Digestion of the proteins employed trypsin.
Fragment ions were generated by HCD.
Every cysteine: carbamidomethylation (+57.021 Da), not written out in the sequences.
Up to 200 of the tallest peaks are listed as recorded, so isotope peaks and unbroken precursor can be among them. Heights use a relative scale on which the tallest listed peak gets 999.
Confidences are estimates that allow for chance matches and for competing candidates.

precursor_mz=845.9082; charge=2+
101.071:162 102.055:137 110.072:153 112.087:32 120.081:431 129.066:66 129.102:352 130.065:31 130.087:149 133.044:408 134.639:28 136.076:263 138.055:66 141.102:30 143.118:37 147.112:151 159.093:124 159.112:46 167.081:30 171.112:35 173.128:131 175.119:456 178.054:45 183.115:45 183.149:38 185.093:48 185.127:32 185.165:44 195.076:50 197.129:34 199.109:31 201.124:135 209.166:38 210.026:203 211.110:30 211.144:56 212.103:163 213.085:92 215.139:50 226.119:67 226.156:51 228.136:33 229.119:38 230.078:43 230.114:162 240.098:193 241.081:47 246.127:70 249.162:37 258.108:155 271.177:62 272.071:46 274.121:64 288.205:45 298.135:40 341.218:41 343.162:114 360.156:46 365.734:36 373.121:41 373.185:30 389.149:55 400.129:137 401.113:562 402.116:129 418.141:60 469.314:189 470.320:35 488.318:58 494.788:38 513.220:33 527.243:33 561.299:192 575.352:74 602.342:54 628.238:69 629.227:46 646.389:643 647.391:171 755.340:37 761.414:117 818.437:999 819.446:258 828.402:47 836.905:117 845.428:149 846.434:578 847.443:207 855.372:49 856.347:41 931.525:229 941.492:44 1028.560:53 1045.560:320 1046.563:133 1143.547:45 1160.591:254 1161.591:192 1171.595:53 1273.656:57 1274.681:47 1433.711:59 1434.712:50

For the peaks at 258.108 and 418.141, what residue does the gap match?
The match is cysteine (C) with carbamidomethylation: gap 160.033, residue mass 160.031.

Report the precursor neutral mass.
A neutral mass of 1689.802 Da follows from (m/z − 1.00728) × 2.

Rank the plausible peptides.
QECLN(deam)NIGDASSLIR
How sure: 99%

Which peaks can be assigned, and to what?
175.119	y_1 +R
288.205	y_2 +I
488.318	y_4 +SL
575.352	y_5 +S
646.389	y_6 +A
761.414	y_7 +D
818.437	y_8 +G
931.525	y_9 +I
1045.560	y_10 +N
1160.591	y_11 +N(deam)
1273.656	y_12 +L
1433.711	y_13 +C
258.108	b_2 +QE
418.141	b_3 +C
271.177	y_2-NH3
1143.547	y_11-NH3
240.098	b_2-H2O
241.081	b_2-NH3
400.129	b_3-H2O
401.113	b_3-NH3
513.220	b_4-H2O
628.238	b_5-H2O
629.227	b_5-NH3
855.372	b_7-H2O
856.347	b_7-NH3
101.071	a_1
230.114	a_2
836.905	p-H2O++
143.118	internal IG-CO
171.112	internal IG
173.128	internal SL-CO
183.115	internal SL-H2O
201.124	internal SL
228.136	internal NI
229.119	internal LN(deam)
230.078	internal N(deam)N
246.127	internal CL-CO
274.121	internal CL
343.162	internal LN(deam)N
389.149	internal CLN(deam)
102.055	immonium E
112.087	immonium R-NH3
133.044	immonium C(cam)
402.116	b_3-NH3 isotope
647.391	y_6 isotope
819.446	y_8 isotope
1046.563	y_10 isotope
1161.591	y_11 isotope
1434.712	y_13 isotope

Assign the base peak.
m/z 818.437 = y_8; the last 8 residues (GDASSLIR), charge 1+.